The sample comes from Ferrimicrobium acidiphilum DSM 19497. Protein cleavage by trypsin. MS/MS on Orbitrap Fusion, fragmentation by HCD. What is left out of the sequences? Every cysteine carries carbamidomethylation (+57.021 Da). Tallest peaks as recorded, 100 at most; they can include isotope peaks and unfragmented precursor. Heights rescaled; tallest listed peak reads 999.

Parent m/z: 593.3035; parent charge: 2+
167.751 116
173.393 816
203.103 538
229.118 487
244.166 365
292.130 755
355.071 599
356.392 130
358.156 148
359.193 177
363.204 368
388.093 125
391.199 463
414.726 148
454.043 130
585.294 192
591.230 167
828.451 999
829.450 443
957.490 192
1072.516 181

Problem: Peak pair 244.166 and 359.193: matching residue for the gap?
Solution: The residue mass of aspartate (D) is 115.027, which matches the gap of 115.027.

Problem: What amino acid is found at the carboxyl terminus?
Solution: Lysine (K).

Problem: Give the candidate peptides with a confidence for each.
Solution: LDEPTTGLDPK (near certain, 99%)

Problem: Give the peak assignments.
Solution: b2 229.118 | y2 244.166 | y3 359.193 | y8²⁺ 414.726 | y8 828.451 | y8 13C 829.450 | y9 957.490 | y10 1072.516